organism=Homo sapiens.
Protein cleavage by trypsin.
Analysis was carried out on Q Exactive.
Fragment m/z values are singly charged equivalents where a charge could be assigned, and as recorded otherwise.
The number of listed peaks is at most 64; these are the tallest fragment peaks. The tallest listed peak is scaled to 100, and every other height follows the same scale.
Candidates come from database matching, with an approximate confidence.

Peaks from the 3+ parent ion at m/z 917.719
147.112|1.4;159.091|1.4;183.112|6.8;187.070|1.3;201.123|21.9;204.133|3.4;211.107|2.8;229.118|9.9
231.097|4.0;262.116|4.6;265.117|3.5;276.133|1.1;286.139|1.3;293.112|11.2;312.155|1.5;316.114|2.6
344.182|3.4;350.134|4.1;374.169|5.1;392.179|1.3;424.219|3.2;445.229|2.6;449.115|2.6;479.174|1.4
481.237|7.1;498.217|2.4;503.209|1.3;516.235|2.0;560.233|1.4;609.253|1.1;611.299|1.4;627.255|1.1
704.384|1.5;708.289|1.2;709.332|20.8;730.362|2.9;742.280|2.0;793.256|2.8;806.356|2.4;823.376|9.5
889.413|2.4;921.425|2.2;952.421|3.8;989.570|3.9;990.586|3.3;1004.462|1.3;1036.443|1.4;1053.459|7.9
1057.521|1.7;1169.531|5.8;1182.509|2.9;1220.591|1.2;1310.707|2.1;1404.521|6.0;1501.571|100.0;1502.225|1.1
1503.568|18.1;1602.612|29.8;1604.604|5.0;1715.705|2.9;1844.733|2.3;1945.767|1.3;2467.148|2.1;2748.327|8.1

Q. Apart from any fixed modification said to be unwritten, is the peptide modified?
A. Yes. What should be reported: cysteinylation on C13.

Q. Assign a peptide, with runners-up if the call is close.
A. EVYEGEVTELTPC[Cysteinyl]ETENPMGGYGK
Confidence in the match: high, 90%
Alternative assignments: n/a

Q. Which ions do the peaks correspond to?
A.
y13	1501.571
y14	1602.612
a2	201.123
y7	709.332
int. YE	293.112
b2	229.118
y8	823.376
y10	1053.459
y5	481.237
y12	1404.521
b3-H2O	374.169
int. YEG	350.134
int. TE	231.097
y9	952.421
int. YE-CO	265.117
int. TEL	344.182
y2	204.133
y4	424.219
y15	1715.705
y11	1182.509
b2-H2O	211.107
int. EGE	316.114
int. TELT	445.229
int. PC[Cysteinyl]E	449.115
b7	806.356
y16	1844.733
y13-H2O++	742.280
int. YEGE	479.174
y1	147.112
b9	1036.443
b5-H2O	560.233
int. EG	187.070
b3	392.179
int. GEV	286.139
y17	1945.767
b4-H2O	503.209